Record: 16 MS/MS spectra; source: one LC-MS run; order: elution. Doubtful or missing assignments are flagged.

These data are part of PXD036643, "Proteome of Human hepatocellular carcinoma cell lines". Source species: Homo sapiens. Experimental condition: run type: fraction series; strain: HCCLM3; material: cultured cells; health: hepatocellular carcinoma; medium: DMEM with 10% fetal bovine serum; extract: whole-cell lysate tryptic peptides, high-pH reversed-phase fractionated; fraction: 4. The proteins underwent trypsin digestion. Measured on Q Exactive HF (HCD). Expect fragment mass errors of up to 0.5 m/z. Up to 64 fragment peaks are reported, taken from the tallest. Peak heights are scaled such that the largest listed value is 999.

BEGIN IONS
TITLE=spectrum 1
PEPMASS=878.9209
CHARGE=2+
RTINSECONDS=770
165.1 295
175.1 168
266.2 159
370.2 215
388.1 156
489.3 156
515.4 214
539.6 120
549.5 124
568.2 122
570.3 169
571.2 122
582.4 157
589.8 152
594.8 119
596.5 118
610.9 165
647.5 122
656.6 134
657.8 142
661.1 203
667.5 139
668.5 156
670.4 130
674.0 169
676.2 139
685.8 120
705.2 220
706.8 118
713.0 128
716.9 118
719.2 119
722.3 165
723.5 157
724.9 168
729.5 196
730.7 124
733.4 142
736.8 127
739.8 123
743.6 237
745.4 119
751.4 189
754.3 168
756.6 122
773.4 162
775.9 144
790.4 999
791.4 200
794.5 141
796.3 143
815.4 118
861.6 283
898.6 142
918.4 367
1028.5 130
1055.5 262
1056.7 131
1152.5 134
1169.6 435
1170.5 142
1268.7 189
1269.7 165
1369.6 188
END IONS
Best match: YSHTVNHKPMVC[+57.0215]QR (very high)
Monoisotopic mass: 1755.8297 Da | Backbone bonds with an ion: 7 of 13 | From protein: UPF0461 protein C5orf24 (C5orf24, Q7Z6I8) | Protein positions: 42-55
Fragment annotation: y1 175.1 | y6 790.4 | y7 918.4 | y8 1055.5 | y9 1169.6 | y10 1268.7 | y11 1369.6 | b3 388.1 | b4 489.3 | y9-NH3 1152.5 | b3-H2O 370.2 | b5-H2O 570.3 | y6 M+1 791.4 | y8 M+1 1056.7 | y9 M+1 1170.5 | y10 M+1 1269.7

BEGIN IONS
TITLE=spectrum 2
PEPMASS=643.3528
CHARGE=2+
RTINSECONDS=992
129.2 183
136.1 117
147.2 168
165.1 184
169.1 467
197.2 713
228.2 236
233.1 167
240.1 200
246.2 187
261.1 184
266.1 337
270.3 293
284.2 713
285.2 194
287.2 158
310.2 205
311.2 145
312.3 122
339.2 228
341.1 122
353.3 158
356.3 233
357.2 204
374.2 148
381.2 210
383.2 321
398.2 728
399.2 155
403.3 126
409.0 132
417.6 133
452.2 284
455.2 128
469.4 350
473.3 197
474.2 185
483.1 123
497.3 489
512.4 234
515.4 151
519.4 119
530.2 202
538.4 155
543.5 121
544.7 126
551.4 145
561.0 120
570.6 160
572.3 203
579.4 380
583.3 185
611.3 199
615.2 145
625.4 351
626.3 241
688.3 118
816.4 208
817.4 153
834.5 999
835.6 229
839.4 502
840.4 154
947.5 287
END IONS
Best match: AAPVLPTTHNHK (very high)
Monoisotopic mass: 1284.6939 Da | Backbone bonds with an ion: 7 of 11 | From protein: Tyrosine-protein kinase ABL2 (ABL2, P42684) | Protein positions: 919-930
Fragment annotation: y1 147.2 | y2 284.2 | y3 398.2 | y7 834.5 | y8 947.5 | y10^2 572.3 | b3 240.1 | b4 339.2 | b5 452.2 | y1-H2O 129.2 | y2-H2O 266.1 | y3-NH3 381.2 | y7-H2O 816.4 | y3 M+1 399.2 | y7 M+1 835.6

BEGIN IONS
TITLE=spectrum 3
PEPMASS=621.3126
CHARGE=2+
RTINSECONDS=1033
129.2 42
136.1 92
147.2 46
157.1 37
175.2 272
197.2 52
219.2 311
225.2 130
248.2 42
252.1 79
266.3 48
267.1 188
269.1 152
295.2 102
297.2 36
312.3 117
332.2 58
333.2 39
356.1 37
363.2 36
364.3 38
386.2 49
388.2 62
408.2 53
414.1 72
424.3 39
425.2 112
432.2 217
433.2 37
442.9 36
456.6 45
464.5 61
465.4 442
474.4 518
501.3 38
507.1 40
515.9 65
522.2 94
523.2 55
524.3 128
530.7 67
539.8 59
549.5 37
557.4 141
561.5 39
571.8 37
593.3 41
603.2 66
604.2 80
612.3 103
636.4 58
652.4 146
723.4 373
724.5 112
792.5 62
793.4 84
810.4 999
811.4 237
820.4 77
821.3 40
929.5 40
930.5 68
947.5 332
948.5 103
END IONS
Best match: YMHSAQVIHR (very high)
Monoisotopic mass: 1240.6135 Da | Backbone bonds with an ion: 9 of 9 | From protein: Mitogen-activated protein kinase 7 (MAPK7, Q13164) | Protein positions: 172-181
Fragment annotation: y1 175.2 | y2 312.3 | y3 425.2 | y4 524.3 | y5 652.4 | y6 723.4 | y7 810.4 | y8 947.5 | y8^2 474.4 | y9^2 539.8 | b3 432.2 | y1-H2O 157.1 | y3-NH3 408.2 | y7-H2O 792.5 | y7-NH3 793.4 | y8-H2O 929.5 | y8-H2O^2 465.4 | b3-H2O 414.1 | b4-H2O 501.3 | a2 267.1 | b2 or y2-NH3 295.2 | precursor-H2O^2 612.3 | b3 M+1 433.2 | y6 M+1 724.5 | y7 M+1 811.4 | y8 M+1 948.5

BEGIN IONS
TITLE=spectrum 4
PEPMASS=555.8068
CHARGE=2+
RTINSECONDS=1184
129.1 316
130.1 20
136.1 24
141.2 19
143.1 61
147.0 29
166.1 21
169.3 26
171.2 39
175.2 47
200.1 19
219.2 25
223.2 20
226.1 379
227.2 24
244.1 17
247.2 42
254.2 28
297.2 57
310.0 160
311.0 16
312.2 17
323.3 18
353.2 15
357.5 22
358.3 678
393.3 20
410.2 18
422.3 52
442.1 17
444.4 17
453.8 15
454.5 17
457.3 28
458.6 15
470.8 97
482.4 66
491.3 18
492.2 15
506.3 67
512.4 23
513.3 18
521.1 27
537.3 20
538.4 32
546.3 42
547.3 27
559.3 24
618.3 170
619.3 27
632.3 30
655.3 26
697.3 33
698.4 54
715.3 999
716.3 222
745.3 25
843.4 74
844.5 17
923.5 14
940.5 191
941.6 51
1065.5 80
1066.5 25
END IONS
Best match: VAPKPPQMSR (very high)
Monoisotopic mass: 1109.6015 Da | Backbone bonds with an ion: 7 of 9 | From protein: Stromal interaction molecule 1 (STIM1, Q13586) | Protein positions: 533-542
Fragment annotation: y1 175.2 | y4 521.1 | y5 618.3 | y5^2 310.0 | y6 715.3 | y6^2 358.3 | y7 843.4 | y7^2 422.3 | y8 940.5 | y8^2 470.8 | y9^2 506.3 | b2 171.2 | y6-H2O 697.3 | y6-NH3 698.4 | a2 143.1 | y5 M+1 619.3 | y6 M+1 716.3 | y7 M+1 844.5 | y8 M+1 941.6

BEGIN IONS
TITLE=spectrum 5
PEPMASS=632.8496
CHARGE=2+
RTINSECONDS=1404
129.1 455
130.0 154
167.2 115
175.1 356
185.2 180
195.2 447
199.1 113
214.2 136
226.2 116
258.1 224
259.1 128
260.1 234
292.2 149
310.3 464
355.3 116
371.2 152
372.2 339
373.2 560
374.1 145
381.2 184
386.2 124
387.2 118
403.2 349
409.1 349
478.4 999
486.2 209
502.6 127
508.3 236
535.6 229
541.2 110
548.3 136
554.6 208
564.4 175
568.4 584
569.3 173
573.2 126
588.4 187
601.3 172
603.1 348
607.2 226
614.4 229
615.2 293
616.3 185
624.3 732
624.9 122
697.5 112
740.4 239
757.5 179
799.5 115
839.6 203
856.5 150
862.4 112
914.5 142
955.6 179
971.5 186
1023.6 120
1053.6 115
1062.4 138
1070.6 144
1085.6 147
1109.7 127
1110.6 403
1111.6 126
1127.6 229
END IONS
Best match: HGDVVVVRPMR (very high)
Monoisotopic mass: 1263.6870 Da | Backbone bonds with an ion: 8 of 10 | From protein: Cytoplasmic tRNA 2-thiolation protein 2 (CTU2, Q2VPK5) | Protein positions: 298-308
Fragment annotation: y1 175.1 | y3 403.2 | y6 757.5 | y7 856.5 | y8 955.6 | y8^2 478.4 | y9 1070.6 | y10 1127.6 | y10^2 564.4 | b2 195.2 | b3 310.3 | b4 409.1 | b5 508.3 | b6 607.2 | b8 862.4 | y3-NH3 386.2 | y4-H2O 541.2 | y6-NH3 740.4 | b3-H2O 292.2 | a2 167.2 | a4 381.2

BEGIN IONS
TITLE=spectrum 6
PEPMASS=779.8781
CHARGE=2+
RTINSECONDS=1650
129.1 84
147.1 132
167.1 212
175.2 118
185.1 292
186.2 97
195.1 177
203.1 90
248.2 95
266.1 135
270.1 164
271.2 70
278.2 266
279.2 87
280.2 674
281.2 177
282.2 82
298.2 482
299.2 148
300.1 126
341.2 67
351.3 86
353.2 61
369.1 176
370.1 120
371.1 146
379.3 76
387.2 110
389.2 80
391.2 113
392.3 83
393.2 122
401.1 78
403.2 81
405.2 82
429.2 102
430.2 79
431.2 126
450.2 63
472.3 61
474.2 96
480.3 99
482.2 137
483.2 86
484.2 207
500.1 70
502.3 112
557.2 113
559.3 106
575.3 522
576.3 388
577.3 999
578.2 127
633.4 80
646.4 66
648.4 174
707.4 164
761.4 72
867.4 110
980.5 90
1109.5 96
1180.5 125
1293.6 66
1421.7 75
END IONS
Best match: HGALAELC[+57.0215]PPGGSHR (high)
Monoisotopic mass: 1557.7470 Da | Backbone bonds with an ion: 9 of 14 | From protein: Melanophilin (MLPH, Q9BV36) | Protein positions: 270-284
Fragment annotation: y1 175.2 | y7 707.4 | y8 867.4 | y9 980.5 | y10 1109.5 | y11 1180.5 | y12 1293.6 | y14 1421.7 | b2 195.1 | b3 266.1 | b4 379.3 | b5 450.2 | b3-H2O 248.2 | a2 167.1 | a4 351.3

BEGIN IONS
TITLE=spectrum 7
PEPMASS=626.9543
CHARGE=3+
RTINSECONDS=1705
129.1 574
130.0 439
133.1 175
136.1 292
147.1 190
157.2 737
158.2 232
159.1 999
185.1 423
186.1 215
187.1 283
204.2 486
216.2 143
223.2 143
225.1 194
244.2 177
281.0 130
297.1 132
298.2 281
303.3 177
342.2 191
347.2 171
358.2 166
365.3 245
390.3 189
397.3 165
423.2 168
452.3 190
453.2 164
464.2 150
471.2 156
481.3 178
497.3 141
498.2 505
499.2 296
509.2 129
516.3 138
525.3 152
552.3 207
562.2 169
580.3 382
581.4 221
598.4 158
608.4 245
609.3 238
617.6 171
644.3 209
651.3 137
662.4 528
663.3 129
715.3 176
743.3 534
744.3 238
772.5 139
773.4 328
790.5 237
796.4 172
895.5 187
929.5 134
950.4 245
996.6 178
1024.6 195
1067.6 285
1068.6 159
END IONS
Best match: VQHSGAYWC[+57.0215]QGTNSVGK (very high)
Monoisotopic mass: 1877.8479 Da | Backbone bonds with an ion: 11 of 16 | From protein: B-cell receptor CD22 (CD22, P20273) | Protein positions: 651-667
Fragment annotation: y1 147.1 | y2 204.2 | y4 390.3 | y7 662.4 | y8 790.5 | y9 950.4 | b3 365.3 | b4 452.3 | b5 509.2 | b6 580.3 | b7 743.3 | b8 929.5 | y1-H2O 129.1 | y7-H2O 644.3 | b3-H2O 347.2 | y3 or y6^2 303.3 | immonium Y 136.1 | immonium W 159.1 | y7 M+1 663.3 | b7 M+1 744.3

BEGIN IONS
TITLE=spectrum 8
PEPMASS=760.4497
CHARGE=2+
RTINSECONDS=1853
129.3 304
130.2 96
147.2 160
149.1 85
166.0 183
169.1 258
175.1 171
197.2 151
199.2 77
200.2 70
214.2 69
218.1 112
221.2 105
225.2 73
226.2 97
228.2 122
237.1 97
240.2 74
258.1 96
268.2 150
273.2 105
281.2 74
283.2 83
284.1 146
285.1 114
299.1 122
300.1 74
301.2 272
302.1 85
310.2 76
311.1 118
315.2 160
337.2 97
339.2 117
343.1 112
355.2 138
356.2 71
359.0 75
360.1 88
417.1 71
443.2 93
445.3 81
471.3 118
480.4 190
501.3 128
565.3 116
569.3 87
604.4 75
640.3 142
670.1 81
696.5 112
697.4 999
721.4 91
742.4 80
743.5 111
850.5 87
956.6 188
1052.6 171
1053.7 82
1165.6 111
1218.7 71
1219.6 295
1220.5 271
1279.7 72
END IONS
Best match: KLILSDELKPAHR (very high)
Monoisotopic mass: 1518.8882 Da | Backbone bonds with an ion: 7 of 12 | From protein: Phosphatidylinositol 4-kinase beta (PI4KB, Q9UBF8) | Protein positions: 238-250
Fragment annotation: y1 175.1 | y4 480.4 | y6 721.4 | y7 850.5 | y9 1052.6 | y10 1165.6 | y12^2 696.5 | b3 355.2 | b2-NH3 225.2 | b3-H2O 337.2 | a2 214.2 | y9 M+1 1053.7

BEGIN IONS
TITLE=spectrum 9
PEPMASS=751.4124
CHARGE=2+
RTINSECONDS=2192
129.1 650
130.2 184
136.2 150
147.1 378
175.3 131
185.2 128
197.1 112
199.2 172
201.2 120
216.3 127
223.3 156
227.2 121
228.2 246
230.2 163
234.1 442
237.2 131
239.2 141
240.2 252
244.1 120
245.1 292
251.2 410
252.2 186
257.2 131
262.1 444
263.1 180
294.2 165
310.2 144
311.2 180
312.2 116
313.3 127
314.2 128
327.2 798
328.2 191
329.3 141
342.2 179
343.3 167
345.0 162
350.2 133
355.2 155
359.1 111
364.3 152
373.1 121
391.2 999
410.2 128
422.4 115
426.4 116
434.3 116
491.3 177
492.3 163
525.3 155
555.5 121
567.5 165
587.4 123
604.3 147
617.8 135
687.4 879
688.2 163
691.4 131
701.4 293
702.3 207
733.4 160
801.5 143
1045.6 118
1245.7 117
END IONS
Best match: KQSINETPLGSLSK (very high)
Monoisotopic mass: 1500.8148 Da | Backbone bonds with an ion: 9 of 13 | From protein: Polypeptide N-acetylgalactosaminyltransferase 5 (GALNT5, Q7Z7M9) | Protein positions: 290-303
Fragment annotation: y1 147.1 | y2 234.1 | y4 434.3 | y5 491.3 | y6 604.3 | y7 701.4 | y10 1045.6 | y12 1245.7 | y13^2 687.4 | b2 257.2 | b7 801.5 | y1-H2O 129.1 | y6-NH3 587.4 | b2-H2O 239.2 | b2-NH3 240.2 | b3-NH3 327.2

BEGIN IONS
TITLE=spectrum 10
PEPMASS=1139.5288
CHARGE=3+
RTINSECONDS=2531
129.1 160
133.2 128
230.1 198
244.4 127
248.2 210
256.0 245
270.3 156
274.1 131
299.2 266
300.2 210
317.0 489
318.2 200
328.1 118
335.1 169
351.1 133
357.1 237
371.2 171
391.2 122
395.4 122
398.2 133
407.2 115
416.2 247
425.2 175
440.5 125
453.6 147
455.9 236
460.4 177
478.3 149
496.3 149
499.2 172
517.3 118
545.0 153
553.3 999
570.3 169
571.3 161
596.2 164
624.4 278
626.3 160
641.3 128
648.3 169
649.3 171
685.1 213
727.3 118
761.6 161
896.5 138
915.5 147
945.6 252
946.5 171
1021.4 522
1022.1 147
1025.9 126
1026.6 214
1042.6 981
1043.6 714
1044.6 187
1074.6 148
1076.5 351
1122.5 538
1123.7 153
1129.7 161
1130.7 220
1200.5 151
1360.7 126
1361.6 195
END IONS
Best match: C[+57.0215]SSVTSVSLSSPSDASAASSSTC[+57.0215]ASPPSLTSANKK (high)
Monoisotopic mass: 3415.5719 Da | Backbone bonds with an ion: 10 of 34 | From protein: Spermatogenesis-associated serine-rich protein 2 (SPATS2, Q86XZ4) | Protein positions: 384-418
Fragment annotation: y4 460.4 | y6 648.3 | y7 761.6 | y9 945.6 | y10 1042.6 | y11 1129.7 | y12 1200.5 | y13 1360.7 | b2 248.2 | b3 335.1 | y3-H2O 371.2 | b2-H2O 230.1 | b3-H2O 317.0 | b4-H2O 416.2 | b5-H2O 517.3 | a1 133.2 | y9 M+1 946.5 | y10 M+1 1043.6

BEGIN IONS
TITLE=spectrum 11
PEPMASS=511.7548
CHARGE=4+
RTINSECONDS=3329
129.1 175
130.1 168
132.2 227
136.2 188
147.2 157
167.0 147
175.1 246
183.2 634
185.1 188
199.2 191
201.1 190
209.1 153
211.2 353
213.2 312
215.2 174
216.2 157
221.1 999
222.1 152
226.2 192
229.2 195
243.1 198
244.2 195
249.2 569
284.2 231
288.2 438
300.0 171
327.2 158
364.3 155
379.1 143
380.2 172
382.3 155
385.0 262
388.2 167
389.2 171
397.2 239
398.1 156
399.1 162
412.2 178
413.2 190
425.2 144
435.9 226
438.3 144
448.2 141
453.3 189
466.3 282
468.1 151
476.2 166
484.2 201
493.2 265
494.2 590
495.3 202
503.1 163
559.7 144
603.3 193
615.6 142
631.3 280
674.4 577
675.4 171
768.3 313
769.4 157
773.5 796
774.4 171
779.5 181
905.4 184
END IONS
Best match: NQPDMVELLVHHGADVNR (very high)
Monoisotopic mass: 2042.9956 Da | Backbone bonds with an ion: 7 of 17 | From protein: Ankyrin repeat and SOCS box protein 6 (ASB6, Q9NWX5) | Protein positions: 114-131
Fragment annotation: y1 175.1 | y3 388.2 | y4 503.1 | y6 631.3 | y7 768.3 | y8 905.4 | b2 243.1 | y7 M+1 769.4

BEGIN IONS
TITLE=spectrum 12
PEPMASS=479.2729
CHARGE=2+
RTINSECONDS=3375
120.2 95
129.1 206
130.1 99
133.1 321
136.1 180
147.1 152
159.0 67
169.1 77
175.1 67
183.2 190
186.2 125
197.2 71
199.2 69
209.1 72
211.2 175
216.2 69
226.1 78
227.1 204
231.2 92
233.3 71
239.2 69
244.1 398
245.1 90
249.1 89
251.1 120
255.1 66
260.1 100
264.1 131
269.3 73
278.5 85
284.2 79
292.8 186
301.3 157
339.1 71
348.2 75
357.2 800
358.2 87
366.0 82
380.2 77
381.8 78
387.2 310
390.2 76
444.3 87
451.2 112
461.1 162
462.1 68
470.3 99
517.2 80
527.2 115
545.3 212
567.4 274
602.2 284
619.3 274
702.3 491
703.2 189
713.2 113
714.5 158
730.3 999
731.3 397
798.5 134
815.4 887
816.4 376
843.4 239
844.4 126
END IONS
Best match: ENLPFPLK (high)
Monoisotopic mass: 956.5331 Da | Backbone bonds with an ion: 4 of 7
Fragment annotation: y1 147.1 | y2 260.1 | y5^2 301.3 | y6 714.5 | b2 244.1 | y1-H2O 129.1 | b2-H2O 226.1 | b2-NH3 227.1 | b3-H2O 339.1 | a2 216.2 | y3 or b3 357.2 | precursor-H2O^2 470.3 | immonium F 120.2

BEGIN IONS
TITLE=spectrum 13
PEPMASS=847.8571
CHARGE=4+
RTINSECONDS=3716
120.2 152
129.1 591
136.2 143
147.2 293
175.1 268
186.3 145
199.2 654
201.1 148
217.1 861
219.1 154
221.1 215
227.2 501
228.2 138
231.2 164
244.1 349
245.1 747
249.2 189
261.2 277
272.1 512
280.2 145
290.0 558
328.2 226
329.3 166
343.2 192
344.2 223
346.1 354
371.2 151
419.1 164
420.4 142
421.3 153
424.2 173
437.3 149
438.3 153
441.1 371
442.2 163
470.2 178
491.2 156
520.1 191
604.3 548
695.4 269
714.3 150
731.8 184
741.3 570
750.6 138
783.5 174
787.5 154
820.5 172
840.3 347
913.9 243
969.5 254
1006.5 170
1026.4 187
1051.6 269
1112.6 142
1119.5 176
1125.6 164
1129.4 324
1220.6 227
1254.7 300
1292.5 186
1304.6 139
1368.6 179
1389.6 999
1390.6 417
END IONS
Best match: EC[+57.0215]FTPFVNGSFFEHDGQPYC[+57.0215]EVHYHER (very high)
Monoisotopic mass: 3387.4138 Da | Backbone bonds with an ion: 13 of 26 | From protein: Paxillin (PXN, P49023) | Protein positions: 504-530
Fragment annotation: y1 175.1 | y3 441.1 | y3^2 221.1 | y4 604.3 | y5 741.3 | y5^2 371.2 | y6 840.3 | y7 969.5 | y8 1129.4 | y9 1292.5 | y10 1389.6 | y10^2 695.4 | y14^2 913.9 | y17^2 1125.6 | y20^2 1254.7 | b2 290.0 | y3-NH3 424.2 | y22-H2O^2 1368.6 | b2-H2O 272.1 | b3-H2O 419.1 | b4-H2O 520.1 | immonium Y 136.2 | y10 M+1 1390.6

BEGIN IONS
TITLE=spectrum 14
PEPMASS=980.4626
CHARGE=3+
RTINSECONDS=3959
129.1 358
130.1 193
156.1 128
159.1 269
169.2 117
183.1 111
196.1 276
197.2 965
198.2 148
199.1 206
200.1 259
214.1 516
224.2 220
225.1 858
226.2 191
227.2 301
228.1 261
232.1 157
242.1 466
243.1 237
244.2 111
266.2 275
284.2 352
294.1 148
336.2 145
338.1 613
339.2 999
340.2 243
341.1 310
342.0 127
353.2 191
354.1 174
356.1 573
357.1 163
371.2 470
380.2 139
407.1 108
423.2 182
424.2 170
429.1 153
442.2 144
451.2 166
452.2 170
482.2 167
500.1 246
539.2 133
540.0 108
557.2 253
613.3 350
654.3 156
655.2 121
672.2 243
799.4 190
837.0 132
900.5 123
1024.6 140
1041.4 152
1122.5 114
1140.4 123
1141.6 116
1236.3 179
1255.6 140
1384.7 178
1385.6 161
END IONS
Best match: QLNLPENTDDWTKEDVNQWLESHK (very high)
Monoisotopic mass: 2938.3733 Da | Backbone bonds with an ion: 11 of 23 | From protein: Sterile alpha motif domain-containing protein 9 (SAMD9, Q5K651) | Protein positions: 4-27
Fragment annotation: y2 284.2 | y3 371.2 | y4 500.1 | y5 613.3 | y6 799.4 | y8 1041.4 | y10 1255.6 | y11 1384.7 | y20^2 1236.3 | b2 242.1 | b3 356.1 | y1-H2O 129.1 | y2-H2O 266.2 | y3-H2O 353.2 | y4-H2O 482.2 | b2-H2O 224.2 | b2-NH3 225.1 | b3-H2O 338.1 | b3-NH3 339.2 | b4-H2O 451.2 | b4-NH3 452.2 | a2 214.1 | b15^2 or y14^2 900.5 | b10-H2O or y9-H2O 1122.5 | b10 or y9 1140.4 | immonium W 159.1 | b3 M+1 357.1 | y11 M+1 1385.6

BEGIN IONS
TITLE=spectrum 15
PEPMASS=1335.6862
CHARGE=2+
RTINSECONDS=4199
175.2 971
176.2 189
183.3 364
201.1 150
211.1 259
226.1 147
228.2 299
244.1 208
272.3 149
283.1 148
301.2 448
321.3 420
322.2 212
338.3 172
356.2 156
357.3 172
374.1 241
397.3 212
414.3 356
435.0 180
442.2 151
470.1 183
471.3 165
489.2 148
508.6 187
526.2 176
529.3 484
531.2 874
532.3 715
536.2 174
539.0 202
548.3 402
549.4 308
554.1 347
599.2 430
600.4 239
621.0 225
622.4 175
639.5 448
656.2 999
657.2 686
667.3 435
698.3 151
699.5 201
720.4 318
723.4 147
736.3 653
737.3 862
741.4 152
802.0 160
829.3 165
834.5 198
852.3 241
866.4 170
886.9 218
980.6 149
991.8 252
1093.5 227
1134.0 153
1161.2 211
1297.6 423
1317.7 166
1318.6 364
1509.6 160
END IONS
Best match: ETDAHLANPVLPDEVLQEAVPGSIR (high)
Monoisotopic mass: 2669.3661 Da | Backbone bonds with an ion: 7 of 24 | From protein: General transcription and DNA repair factor IIH helicase subunit XPD (ERCC2, P18074) | Protein positions: 300-324
Fragment annotation: y1 175.2 | y5 529.3 | y7 699.5 | y12 1297.6 | b5 554.1 | b6 667.3 | b8 852.3 | y3-H2O 357.3 | y4-H2O 414.3 | b5-H2O 536.2 | b7-H2O 720.4 | b8-H2O 834.5 | a5 526.2

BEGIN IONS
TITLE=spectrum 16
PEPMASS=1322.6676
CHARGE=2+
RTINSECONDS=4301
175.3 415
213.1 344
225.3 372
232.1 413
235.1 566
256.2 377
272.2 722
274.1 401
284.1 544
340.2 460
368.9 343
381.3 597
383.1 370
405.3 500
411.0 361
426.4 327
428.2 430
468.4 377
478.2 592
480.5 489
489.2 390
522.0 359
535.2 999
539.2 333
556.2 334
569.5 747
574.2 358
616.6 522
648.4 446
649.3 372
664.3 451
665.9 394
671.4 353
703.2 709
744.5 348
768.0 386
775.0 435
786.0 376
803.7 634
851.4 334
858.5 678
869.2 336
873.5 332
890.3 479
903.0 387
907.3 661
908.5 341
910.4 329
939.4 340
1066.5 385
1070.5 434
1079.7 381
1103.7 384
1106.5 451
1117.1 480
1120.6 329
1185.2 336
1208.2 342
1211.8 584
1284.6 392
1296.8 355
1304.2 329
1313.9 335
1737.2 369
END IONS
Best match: VPADPVLQDSGVDLDSFSVSPASTLK (low)
Fragment annotation: y6 616.6 | b5 480.5 | b11 1079.7 | precursor-H2O^2 1313.9